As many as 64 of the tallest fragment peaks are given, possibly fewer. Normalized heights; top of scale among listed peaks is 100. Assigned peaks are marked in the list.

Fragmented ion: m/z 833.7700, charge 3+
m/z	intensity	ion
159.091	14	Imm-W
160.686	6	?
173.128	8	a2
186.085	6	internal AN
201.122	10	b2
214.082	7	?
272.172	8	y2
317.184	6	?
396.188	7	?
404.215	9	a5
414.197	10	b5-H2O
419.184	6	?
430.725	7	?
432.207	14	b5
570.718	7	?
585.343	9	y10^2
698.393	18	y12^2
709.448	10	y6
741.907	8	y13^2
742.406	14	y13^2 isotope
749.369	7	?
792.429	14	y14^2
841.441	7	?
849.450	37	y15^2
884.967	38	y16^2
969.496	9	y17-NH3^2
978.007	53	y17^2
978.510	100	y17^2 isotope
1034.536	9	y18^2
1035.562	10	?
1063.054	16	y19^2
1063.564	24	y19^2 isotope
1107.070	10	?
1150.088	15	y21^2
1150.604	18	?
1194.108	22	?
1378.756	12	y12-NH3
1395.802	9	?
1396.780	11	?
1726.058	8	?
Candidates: {"LSSSGIWANTSPEAELFPALRPR": "99%"}
Precursor mass error: -1.4 ppm; Matched intensity: 76%; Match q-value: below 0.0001; Species: Homo sapiens; Neutral mass: 2498.288 Da; Residues whose order the peaks leave open: L1-S2, P12-E13, A14-F17, P18-R21, P22-R23

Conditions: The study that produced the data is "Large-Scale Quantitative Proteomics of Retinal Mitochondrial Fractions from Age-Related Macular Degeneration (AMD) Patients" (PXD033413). The sample under study is from Homo sapiens. The sample: material: retinal pigment epithelium, organelle-enriched fraction; clinical group: early AMD (Minnesota Grading System stage 2). Digestion enzyme: trypsin. The instrument in this experiment was Orbitrap Fusion Lumos.